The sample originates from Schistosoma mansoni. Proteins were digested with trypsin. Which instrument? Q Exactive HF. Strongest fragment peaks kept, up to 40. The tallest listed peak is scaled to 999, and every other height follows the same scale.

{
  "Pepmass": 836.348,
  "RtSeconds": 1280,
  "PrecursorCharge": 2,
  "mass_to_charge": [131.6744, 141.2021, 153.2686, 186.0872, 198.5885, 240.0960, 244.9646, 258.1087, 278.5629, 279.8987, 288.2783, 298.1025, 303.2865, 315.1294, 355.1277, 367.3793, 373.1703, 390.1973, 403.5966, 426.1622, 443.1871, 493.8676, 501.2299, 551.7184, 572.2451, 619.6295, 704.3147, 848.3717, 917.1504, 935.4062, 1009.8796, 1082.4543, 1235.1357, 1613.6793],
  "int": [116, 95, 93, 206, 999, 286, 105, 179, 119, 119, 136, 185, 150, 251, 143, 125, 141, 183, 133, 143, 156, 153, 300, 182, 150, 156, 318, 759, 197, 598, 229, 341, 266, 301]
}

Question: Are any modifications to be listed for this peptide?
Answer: Yes, the peptide has oxidation on M6.

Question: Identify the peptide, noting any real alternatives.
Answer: ANEQFM(+15.99)SGSGEQNEK
Conf.: 0.99
Next best: none found

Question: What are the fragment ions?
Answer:
848.3717	y8+
935.4062	y9+
704.3147	y6+
501.2299	y4-NH3+
240.0960	int. EQ-H2O
315.1294	b3+
186.0872	b2+
298.1025	b3-NH3+
390.1973	y3+
258.1087	int. EQ
443.1871	b4+
572.2451	b5-H2O+
426.1622	b4-NH3+
373.1703	y3-NH3+